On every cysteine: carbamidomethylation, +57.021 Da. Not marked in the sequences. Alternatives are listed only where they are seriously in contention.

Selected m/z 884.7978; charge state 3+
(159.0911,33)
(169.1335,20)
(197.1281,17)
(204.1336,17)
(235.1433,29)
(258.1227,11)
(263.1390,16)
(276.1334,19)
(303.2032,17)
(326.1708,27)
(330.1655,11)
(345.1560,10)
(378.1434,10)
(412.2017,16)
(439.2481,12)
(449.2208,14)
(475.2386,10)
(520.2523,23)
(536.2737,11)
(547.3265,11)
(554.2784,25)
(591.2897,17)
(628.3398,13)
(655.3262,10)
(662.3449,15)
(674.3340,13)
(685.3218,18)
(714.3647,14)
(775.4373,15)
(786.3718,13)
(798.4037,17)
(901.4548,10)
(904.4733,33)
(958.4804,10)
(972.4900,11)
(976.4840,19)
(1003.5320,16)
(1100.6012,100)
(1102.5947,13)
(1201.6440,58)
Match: YVWAATAGGVFQSITPVEIDMIVGK
ID confidence: very strong
Elemental formula: C123H190N28O35S; Error: +1.8 ppm; Intensity explained: 78%; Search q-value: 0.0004; From protein: Profilin (Pfn2, A0A061IKS9); Protein's organism: Cricetulus griseus
Peak annotations: 1100.6012 y10 | 1201.6440 y11 | 904.4733 y8 | 159.0911 Imm-W | 235.1433 a2 | 326.1708 int PVE | 554.2784 int PVEID | 520.2523 b4 | 169.1335 int PV-CO | 976.4840 b10 | 276.1334 int FQ | 685.3218 int PVEIDM | 204.1336 y2 | 197.1281 int PV | 591.2897 b5 | 303.2032 y3 | 263.1390 b2 | 1003.5320 y9 | 662.3449 y6 | 775.4373 y7 | 449.2208 b3 | 1102.5947 y22++ | 674.3340 b6-H2O | 258.1227 int WA | 547.3265 y5 | 958.4804 b10-H2O

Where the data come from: The sample is from Cricetulus griseus. Conditions of this sample: strain: CHO cells; material: cells; extract: membrane fraction. Digestion protease: trypsin. Acquisition instrument: Q Exactive HF. Fragment peaks have been charge-reduced to 1+ wherever their charge could be determined.